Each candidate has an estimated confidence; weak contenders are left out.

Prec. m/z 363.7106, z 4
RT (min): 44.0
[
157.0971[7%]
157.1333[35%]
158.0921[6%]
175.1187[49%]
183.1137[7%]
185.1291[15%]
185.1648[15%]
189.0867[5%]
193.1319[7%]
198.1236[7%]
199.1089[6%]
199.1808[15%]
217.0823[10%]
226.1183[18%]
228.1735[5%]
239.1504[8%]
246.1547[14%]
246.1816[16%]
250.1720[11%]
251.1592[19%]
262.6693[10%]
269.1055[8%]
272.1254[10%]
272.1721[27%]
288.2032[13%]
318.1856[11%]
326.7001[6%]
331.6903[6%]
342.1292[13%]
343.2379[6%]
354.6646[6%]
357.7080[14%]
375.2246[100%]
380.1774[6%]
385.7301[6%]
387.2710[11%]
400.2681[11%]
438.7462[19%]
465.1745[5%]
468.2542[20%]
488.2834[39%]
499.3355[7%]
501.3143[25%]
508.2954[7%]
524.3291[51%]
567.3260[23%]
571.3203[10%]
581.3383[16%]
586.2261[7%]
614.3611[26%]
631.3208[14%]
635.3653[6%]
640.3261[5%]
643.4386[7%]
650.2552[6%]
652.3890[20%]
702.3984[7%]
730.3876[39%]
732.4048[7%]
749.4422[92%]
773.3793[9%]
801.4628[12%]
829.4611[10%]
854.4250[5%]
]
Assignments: 175.1187 [y1 +R], 272.1721 [y2 +P], 400.2681 [y3 +K], 499.3355 [y4 +V], 250.1720 [y4 2+], 614.3611 [y5 +D], 385.7301 [y7 2+ +GV], 228.1735 [b2 +VK], 158.0921 [y1-NH3]
Proposed peptide: VKPEDLGVDVKPR (99%)
Formula: C64H110N18O20 | Theoretical neutral mass: 1450.8144 Da | Precursor mass error: -0.7 ppm | Matched intensity: 14% | Backbone bonds with an ion: 7 of 12 | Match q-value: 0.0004 | Protein match: Electron transfer flavoprotein subunit beta (etfB, Q1LQF3) | Protein positions: 220-232 | Species: Cupriavidus metallidurans | Measured neutral mass: 1450.813 Da | Order taken from the database: V1-K2, P3-L6, G7-V8

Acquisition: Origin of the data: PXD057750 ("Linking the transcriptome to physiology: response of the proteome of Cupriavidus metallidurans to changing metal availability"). The sample comes from Cupriavidus metallidurans CH34. Experimental condition: medium: Tris-buffered mineral salt medium with sodium gluconate. Protein cleavage by trypsin. Spectra were recorded on Orbitrap Exploris 480 using HCD fragmentation.